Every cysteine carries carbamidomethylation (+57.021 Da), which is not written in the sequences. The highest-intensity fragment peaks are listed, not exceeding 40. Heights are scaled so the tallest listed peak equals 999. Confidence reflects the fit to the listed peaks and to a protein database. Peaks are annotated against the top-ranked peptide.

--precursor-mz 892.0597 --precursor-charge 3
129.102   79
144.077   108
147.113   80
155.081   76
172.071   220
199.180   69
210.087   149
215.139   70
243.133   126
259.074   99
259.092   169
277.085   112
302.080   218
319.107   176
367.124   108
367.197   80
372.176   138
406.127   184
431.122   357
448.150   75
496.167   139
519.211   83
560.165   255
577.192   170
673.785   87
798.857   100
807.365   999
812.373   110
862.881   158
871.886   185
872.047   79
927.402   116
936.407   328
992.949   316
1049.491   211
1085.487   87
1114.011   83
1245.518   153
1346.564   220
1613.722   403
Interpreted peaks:
ion	m/z
y1-18	129.10
a1	144.08
y1	147.11
internal-PG	155.08
b1	172.07
internal-LT	215.14
internal-EL	243.13
internal-M[Oxidation]E-18	259.07
internal-EE	259.09
internal-M[Oxidation]E	277.09
b2-17	302.08
b2	319.11
y3	367.20
internal-EEL	372.18
internal-M[Oxidation]EE	406.13
b3-17	431.12
b3	448.15
internal-M[Oxidation]EEL	519.21
b4-17	560.17
b4	577.19
y10^2+	673.79
y13-17^2+	798.86
y13^2+	807.37
y6	812.37
y14-18^2+	862.88
y14^2+	871.89
y15-18^2+	927.40
y15^2+	936.41
y16^2+	992.95
y17^2+	1049.49
y8	1085.49
y18^2+	1114.01
y9	1245.52
y10	1346.56
y13	1613.72
Putative peptide: [Carbamyl]-QM[Oxidation]EELIEEPGLTCCICREGYK (0.85)
Mods: carbamylation on the N-terminus and oxidation on M2
Theoretical neutral mass: 2673.1543 Da
Error: +1.1 ppm
Share of listed intensity explained: 92%
Bond coverage: 14 of 20
Residues the ladder does not order: P9-L11, C14-I15, C16-E18, G19-Y20

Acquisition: Enzymatic digestion was performed using trypsin. MS instrument: Orbitrap Exploris 480 | fragmentation: HCD.